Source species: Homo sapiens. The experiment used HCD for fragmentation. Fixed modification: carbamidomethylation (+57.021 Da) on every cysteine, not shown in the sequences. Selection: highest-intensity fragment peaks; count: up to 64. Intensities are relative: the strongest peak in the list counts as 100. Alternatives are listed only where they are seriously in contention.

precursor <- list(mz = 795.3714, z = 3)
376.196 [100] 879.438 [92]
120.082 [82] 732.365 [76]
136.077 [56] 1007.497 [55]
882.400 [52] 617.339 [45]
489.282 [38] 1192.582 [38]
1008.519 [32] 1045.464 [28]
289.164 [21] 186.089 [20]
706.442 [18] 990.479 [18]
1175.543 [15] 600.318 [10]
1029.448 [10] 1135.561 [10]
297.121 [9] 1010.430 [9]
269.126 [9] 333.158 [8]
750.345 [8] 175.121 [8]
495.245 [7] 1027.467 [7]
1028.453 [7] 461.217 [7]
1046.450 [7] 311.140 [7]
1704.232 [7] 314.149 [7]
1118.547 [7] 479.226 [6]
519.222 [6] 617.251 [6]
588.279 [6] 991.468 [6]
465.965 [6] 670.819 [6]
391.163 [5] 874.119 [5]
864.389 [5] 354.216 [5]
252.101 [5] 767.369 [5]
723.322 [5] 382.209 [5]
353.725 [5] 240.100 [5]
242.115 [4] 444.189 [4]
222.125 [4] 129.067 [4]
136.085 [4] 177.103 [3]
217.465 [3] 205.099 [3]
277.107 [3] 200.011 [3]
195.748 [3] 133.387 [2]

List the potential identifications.
NGPLNGDVDYFGQQFDQISNR (high, 99%)

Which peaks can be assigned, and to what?
120.082 immonium F; 136.077 immonium Y; 175.121 y1+; 177.103 FG-CO internal; 186.089 GQ internal; 205.099 FG internal; 252.101 b3-NH3+; 269.126 b3+; 289.164 y2+; 311.140 YF internal; 314.149 GQQ internal; 333.158 FGQ internal; 354.216 a4+; 376.196 y3+; 382.209 b4+; 391.163 QFD internal; 461.217 FGQQ internal; 479.226 b5-NH3+; 489.282 y4+; 495.245 y8-H2O++; 519.222 QQFD internal; 588.279 y10-NH3++; 600.318 y5-NH3+; 617.339 y5+; 732.365 y6+; 750.345 b8-NH3+; 767.369 b8+; 864.389 b9-H2O+; 879.438 y7+; 882.400 b9+; 990.479 y8-NH3+; 1007.497 y8+; 1027.467 b10-H2O+; 1028.453 b10-NH3+; 1045.464 b10+; 1135.561 y9+; 1175.543 y10-NH3+; 1192.582 y10+

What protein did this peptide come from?
Disabled homolog 2 (DAB2, P98082), residues 333 to 353.

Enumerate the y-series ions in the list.
y1, y2, y3, y4, y5, y6, y7, y8, y9 and y10.